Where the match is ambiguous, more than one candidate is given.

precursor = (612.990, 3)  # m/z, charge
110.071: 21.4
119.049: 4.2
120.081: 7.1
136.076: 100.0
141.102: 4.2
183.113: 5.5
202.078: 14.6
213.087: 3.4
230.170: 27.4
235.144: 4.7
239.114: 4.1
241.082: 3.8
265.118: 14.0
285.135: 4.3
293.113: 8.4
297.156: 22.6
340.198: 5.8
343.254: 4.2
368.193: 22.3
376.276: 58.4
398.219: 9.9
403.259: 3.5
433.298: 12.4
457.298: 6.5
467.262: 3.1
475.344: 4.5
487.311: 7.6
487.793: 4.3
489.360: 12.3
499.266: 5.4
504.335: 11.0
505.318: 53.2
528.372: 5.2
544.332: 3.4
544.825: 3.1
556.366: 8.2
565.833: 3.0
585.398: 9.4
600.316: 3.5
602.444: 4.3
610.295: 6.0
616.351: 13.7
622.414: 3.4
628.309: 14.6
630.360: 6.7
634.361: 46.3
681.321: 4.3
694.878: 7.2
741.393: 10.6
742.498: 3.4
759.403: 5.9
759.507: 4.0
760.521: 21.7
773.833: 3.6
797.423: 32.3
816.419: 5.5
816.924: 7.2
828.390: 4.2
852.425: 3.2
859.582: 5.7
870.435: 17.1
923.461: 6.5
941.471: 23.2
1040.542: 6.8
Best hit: LFHTELEAVYEEK(tmt)
Confidence: almost certain
Mods: a TMT 6/10/11-plex tag on K13
Elemental formula: C82[13C]4H130N17[15N]O26
Calculated monoisotopic mass: 1835.9508 Da
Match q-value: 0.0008
Stretches of unproven order: L1-H3
Fragment ions: y1 +K(tmt) at 376.276, y2 +E at 505.318, y3 +E at 634.361, y4 +Y at 797.423, b3 +LFH at 398.219, b4 +T at 499.266, b5 +E at 628.309, b6 +L at 741.393, b7 +E at 870.435, b8 +A at 941.471, b9 +V at 1040.542, y2-H2O at 487.311, y3-H2O at 616.351, b5-H2O at 610.295, b7-H2O at 852.425, b8-H2O at 923.461, a5 at 600.316, internal-HT at 239.114, internal-YE-CO at 265.118, internal-FH at 285.135, internal-YE at 293.113, immonium H at 110.071, immonium F at 120.081, immonium Y at 136.076, whole tag at 230.170

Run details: In terms of species, the sample is from Chryseobacterium sp. P567. Sample conditions: strain: WX1; material: cells; time: 24 h; medium: doxycycline degradation medium. Protein digestion was performed with trypsin. The fragmentation method was HCD, and the measurements were made on Orbitrap Exploris 480.